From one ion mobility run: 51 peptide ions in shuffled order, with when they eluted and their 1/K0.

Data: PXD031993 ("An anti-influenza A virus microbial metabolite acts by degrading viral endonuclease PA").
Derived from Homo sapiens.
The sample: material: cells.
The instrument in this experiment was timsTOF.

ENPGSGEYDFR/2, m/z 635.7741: 22.6 min, 1/K0 0.932
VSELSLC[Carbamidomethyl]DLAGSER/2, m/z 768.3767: 50.9 min, 1/K0 1.037
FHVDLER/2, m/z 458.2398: 25.4 min, 1/K0 0.822
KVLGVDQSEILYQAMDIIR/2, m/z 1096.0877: 81.2 min, 1/K0 1.263
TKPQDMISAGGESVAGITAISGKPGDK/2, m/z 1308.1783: 47.5 min, 1/K0 1.338
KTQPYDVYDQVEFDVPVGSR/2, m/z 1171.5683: 56.6 min, 1/K0 1.252
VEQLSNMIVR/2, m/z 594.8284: 41.2 min, 1/K0 0.917
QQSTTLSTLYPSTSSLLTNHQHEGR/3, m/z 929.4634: 46.6 min, 1/K0 1.039
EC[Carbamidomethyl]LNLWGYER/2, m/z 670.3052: 53.3 min, 1/K0 0.975
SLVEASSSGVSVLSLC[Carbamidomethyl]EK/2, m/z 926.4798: 60.8 min, 1/K0 1.152
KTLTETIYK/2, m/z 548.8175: 17.4 min, 1/K0 0.890
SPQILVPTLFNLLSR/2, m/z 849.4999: 89.6 min, 1/K0 1.088
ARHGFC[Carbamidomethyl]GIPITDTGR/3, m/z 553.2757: 27.6 min, 1/K0 0.805
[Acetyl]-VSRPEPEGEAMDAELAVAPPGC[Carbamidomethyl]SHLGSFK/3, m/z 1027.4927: 58.8 min, 1/K0 1.198
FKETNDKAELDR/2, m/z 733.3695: 7.7 min, 1/K0 1.001
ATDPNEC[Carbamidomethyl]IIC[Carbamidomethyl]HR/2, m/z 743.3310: 16.3 min, 1/K0 0.996
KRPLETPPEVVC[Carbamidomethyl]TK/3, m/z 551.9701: 18.8 min, 1/K0 0.812
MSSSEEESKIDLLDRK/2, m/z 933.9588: 28.2 min, 1/K0 1.112
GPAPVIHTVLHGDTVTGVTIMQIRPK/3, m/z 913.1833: 54.7 min, 1/K0 1.179
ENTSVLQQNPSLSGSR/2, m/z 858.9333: 27.5 min, 1/K0 1.079
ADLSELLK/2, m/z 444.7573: 50.1 min, 1/K0 0.815
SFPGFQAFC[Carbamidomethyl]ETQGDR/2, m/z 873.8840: 58.4 min, 1/K0 1.073
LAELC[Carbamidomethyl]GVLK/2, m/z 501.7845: 42.7 min, 1/K0 0.860
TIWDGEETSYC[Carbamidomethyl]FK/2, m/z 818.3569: 50.8 min, 1/K0 1.053
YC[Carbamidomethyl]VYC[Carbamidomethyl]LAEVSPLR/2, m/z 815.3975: 64.7 min, 1/K0 1.084
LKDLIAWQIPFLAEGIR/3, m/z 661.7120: 85.3 min, 1/K0 0.902
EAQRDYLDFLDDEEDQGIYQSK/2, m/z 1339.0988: 63.3 min, 1/K0 1.350
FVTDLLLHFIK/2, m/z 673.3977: 84.2 min, 1/K0 1.009
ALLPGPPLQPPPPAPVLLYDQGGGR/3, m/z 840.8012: 81.5 min, 1/K0 0.994
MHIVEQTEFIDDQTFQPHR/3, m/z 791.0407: 45.8 min, 1/K0 0.991
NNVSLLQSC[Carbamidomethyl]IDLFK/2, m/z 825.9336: 75.7 min, 1/K0 1.095
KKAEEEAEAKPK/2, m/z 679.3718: 1.7 min, 1/K0 1.009
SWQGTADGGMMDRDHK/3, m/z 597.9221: 16.4 min, 1/K0 0.839
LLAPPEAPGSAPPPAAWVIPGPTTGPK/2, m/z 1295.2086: 76.4 min, 1/K0 1.341
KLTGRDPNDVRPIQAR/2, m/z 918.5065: 10.1 min, 1/K0 1.132
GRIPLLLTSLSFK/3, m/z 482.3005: 72.4 min, 1/K0 0.815
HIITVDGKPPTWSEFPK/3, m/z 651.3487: 46.1 min, 1/K0 0.931
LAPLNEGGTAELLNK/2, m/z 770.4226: 46.9 min, 1/K0 1.054
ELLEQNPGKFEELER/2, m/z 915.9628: 41.5 min, 1/K0 1.113
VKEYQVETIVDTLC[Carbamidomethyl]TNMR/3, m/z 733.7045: 65.7 min, 1/K0 0.934
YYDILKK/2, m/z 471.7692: 23.8 min, 1/K0 0.837
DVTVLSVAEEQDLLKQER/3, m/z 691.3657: 60.9 min, 1/K0 0.928
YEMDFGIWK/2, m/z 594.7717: 67.3 min, 1/K0 0.907
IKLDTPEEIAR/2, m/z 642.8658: 31.9 min, 1/K0 0.964
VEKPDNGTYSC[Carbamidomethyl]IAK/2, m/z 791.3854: 19.3 min, 1/K0 1.044
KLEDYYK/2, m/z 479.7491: 13.4 min, 1/K0 0.845
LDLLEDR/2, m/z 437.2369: 37.2 min, 1/K0 0.806
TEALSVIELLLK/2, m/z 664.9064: 89.2 min, 1/K0 1.009
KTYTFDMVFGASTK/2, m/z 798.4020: 52.1 min, 1/K0 1.056
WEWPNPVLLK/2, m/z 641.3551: 76.6 min, 1/K0 0.932
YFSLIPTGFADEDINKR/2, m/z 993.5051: 69.1 min, 1/K0 1.267